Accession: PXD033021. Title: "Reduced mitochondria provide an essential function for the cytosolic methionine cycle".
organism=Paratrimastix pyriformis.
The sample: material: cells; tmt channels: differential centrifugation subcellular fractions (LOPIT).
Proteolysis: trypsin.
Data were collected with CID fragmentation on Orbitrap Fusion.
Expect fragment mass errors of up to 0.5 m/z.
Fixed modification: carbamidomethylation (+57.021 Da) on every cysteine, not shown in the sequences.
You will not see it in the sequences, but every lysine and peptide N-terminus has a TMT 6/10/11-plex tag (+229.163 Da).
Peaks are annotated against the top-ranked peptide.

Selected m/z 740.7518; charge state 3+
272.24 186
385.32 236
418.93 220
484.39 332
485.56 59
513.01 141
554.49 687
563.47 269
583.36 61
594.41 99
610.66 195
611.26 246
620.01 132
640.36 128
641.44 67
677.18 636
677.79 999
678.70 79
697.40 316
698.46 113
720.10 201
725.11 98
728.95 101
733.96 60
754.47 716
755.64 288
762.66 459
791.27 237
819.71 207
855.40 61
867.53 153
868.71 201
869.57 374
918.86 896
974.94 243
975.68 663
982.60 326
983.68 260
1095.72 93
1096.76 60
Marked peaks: 272.24 (y2), 385.32 (y3), 418.93 (b5 2+), 484.39 (y4), 485.56 (y4 13C), 513.01 (b7 2+), 563.47 (b8 2+), 583.36 (y5), 594.41 (b3), 620.01 (b9 2+), 640.36 (y6), 641.44 (y6 13C), 677.79 (b10 2+), 697.40 (y7), 698.46 (y7 13C), 725.11 (b11-H2O 2+), 733.96 (b11 2+), 754.47 (y8), 755.64 (y8 13C), 762.66 (b12 2+), 791.27 (b13 2+), 819.71 (b14 2+), 867.53 (y9), 918.86 (b16 2+), 974.94 (b17 2+), 982.60 (y10), 983.68 (y10 13C), 1095.72 (y11), 1096.76 (y11 13C)
Best hit: LNHLEMGTIDLGGGVVLPR
Certainty: secure
PTMs: only the fixed ones
Calculated monoisotopic mass: 2219.2299 Da
Backbone bonds with an ion: 13 of 18
Protein: Hydroxylamine reductase (PAPYR_8970, A0ABQ8U9F8)
Protein positions: 445-463
Protein's organism: Paratrimastix pyriformis
Residues whose order the peaks leave open: L1-H3, L4-E5, M6-G7, P18-R19